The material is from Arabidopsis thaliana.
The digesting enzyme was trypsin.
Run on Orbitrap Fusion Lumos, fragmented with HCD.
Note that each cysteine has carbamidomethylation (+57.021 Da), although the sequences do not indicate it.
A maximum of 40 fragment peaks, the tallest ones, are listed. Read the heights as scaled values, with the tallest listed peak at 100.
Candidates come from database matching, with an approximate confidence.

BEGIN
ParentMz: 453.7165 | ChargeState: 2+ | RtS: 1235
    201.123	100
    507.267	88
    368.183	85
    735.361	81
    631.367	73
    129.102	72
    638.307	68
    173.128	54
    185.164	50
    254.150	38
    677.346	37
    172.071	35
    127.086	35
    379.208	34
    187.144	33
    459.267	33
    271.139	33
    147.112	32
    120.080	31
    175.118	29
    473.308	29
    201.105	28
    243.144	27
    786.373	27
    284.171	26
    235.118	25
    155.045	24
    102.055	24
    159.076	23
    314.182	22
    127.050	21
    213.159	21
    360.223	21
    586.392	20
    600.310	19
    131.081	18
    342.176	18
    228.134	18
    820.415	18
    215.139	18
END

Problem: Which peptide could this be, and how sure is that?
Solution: GNPMQFGR
Confidence in the match: 99%

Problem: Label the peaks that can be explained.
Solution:
175.118  y_1 +R
379.208  y_3 +FG
507.267  y_4 +Q
638.307  y_5 +M
735.361  y_6 +P
368.183  y_6^2
172.071  b_2 +GN
155.045  b_2-17
120.080  imm. F

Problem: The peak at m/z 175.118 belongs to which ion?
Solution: The peak at m/z 175.118 is y_1: the last residue (R), charge 1+.

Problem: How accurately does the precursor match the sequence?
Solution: m/z calculated: 453.7162. Resulting error: +0.7 ppm.

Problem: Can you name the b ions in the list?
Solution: b2.